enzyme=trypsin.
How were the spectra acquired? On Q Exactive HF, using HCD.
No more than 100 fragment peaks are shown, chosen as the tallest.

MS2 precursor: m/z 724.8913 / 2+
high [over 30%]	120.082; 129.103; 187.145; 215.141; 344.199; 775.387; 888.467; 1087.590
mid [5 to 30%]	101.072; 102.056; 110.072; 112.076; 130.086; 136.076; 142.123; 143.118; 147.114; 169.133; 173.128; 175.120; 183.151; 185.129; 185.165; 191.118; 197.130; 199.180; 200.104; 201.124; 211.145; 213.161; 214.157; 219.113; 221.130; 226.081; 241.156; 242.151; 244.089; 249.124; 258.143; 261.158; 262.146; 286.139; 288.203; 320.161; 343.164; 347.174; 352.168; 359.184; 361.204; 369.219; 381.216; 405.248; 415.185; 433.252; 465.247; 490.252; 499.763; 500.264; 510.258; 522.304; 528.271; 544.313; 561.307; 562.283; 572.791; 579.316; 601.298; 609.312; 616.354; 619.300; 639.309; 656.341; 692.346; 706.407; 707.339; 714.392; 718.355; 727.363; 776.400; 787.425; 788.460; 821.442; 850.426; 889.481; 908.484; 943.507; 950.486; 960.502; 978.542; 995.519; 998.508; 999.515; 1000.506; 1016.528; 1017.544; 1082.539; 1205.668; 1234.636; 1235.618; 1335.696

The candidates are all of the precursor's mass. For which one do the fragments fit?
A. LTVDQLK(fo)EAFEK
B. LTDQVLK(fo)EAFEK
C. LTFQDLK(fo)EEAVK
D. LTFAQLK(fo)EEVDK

LTFAQLK(fo)EEVDK, candidate D.

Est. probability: 0.90
Annotated peaks:
| m/z | ion |
|---|---|
| 120.082 | Imm-F |
| 775.387 | y6 |
| 888.467 | y7 |
| 129.103 | y1-H2O |
| 344.199 | b3-H2O |
| 187.145 | a2 |
| 215.141 | b2 |
| 1234.636 | y10 |
| 1016.528 | y8 |
| 619.300 | y5 |
| 197.130 | b2-H2O |
| 147.114 | y1 |
| 101.072 | Imm-Q |
| 999.515 | y8-NH3 |
| 262.146 | y2 |
| 490.252 | y4 |
| 347.174 | int. FAQ |
| 361.204 | y3 |
| 528.271 | int. LK(fo)EE |
| 130.086 | y1-NH3 |
| 500.264 | y8-NH3++ |
| 998.508 | y8-H2O |
| 561.307 | b5 |
| 499.763 | y8-H2O++ |
| 320.161 | int. TFA |
| 415.185 | int. K(fo)EE |
| 1335.696 | y11 |
| 433.252 | b4 |
| 609.312 | y10-NH3++ |
| 102.056 | Imm-E |